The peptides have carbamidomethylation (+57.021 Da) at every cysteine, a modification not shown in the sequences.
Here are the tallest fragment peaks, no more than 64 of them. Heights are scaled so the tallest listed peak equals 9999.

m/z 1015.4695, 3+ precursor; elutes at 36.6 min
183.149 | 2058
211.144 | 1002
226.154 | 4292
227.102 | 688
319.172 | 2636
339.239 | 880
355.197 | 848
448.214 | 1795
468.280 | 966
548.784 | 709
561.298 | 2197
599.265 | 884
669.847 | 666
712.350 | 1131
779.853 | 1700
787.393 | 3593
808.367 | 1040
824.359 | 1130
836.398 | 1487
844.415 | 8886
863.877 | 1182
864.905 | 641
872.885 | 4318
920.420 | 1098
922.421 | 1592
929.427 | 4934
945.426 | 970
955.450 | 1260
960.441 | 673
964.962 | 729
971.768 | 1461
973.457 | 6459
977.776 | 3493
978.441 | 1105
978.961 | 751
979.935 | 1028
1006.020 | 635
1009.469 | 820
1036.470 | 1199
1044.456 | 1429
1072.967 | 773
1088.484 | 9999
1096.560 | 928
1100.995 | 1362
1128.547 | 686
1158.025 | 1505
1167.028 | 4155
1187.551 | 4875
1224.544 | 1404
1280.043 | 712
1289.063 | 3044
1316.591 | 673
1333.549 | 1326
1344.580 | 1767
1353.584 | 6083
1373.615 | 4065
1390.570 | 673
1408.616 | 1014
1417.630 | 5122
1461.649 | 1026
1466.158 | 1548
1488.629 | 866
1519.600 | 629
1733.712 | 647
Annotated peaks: 183.149 a2+, 211.144 b2+, 226.154 internal PK, 227.102 internal PE, 319.172 y3+, 339.239 b3+, 355.197 internal PKE, 448.214 y4+, 468.280 b4+, 548.784 b9++, 561.298 y5+, 599.265 internal PKEED, 669.847 b11++, 712.350 b6+, 787.393 y7+, 824.359 b7-NH3+, 836.398 b13++, 844.415 y8+, 864.905 b14++, 920.420 b15-H2O++, 929.427 b15++, 945.426 y24+++, 955.450 y9-H2O+, 973.457 y9+, 977.776 y25+++, 978.961 b16++, 1009.469 prec-H2O+++, 1036.470 b17++, 1088.484 y10+, 1096.560 b9+, 1100.995 b18++, 1158.025 y20-H2O++, 1167.028 y20++, 1187.551 y11+, 1224.544 y21++, 1289.063 y22++, 1316.591 y12+, 1344.580 y23-H2O++, 1353.584 y23++, 1373.615 y13+, 1408.616 y24-H2O++, 1417.630 y24++, 1466.158 y25++, 1488.629 y14+
Candidate: LPKEEDERVLEW(+31.99)DGEVDEGPELEGSR
Match probability: 90%
Modified residues: dioxidation on W12 | Precursor error: -0.9 ppm | Protein: NADH-ubiquinone oxidoreductase-like protein (CTHT_0029890, G0S8H4)

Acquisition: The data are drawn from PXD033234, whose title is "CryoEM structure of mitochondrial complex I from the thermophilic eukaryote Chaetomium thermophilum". Source organism: Thermochaetoides thermophila. Experimental condition: material: purified mitochondrial complex I. The protease used was trypsin. Tandem mass spectra were obtained on Orbitrap Fusion Lumos by means of HCD fragmentation.